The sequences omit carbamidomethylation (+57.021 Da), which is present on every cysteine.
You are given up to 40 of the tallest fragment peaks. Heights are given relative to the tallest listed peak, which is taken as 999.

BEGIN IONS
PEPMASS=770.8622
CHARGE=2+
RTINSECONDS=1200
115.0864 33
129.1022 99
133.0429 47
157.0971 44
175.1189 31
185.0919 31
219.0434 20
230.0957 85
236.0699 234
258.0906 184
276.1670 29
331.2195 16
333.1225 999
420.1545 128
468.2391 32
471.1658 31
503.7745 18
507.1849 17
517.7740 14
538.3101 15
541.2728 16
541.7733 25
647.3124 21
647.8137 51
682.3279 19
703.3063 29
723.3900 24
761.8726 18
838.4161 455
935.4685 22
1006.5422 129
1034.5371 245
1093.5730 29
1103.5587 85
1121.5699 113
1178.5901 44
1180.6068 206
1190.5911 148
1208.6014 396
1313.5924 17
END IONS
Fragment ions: 236.0699 [y2 +CG] | 333.1225 [y3 +P] | 420.1545 [y4 +S] | 507.1849 [y5 +S] | 703.3063 [y7 +PV] | 1313.5924 [y13] | 157.0971 [b2 +GV] | 538.3101 [b6] | 723.3900 [b8 +GQ] | 838.4161 [b9 +D] | 935.4685 [b10 +P] | 468.2391 [b10^2+] | 1034.5371 [b11 +V] | 517.7740 [b11^2+] | 1121.5699 [b12 +S] | 1208.6014 [b13 +S] | 1103.5587 [b12-H2O] | 1190.5911 [b13-H2O] | 129.1022 [a2] | 1006.5422 [a11] | 1093.5730 [a12] | 1180.6068 [a13] | 185.0919 [int(SP)] | 230.0957 [int(PC-CO)] | 258.0906 [int(PC)] | 133.0429 [Imm-C(cam)]
Matches: {"GVAGPRGQDPVSSPCG": "secure, 99%"}
PTMs: only the fixed ones; Elemental formula: C62H101N21O23S; Precursor error: -0.1 ppm; Intensity explained: 91%; Bonds covered: 10 of 15; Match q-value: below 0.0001; Source protein: Chloride channel CLIC-like protein 1 (CLCC1, Q96S66); Residues: 536-551; Species: Homo sapiens; Observed mass: 1539.710 Da; Order not shown by the fragments: G1-V2, G4-R6, G7-Q8, C15-G16

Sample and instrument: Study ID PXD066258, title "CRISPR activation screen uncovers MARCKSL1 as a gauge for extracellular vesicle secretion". Sampled organism(s): Homo sapiens. Proteolysis was carried out with trypsin. The technique used to fragment the peptides was HCD.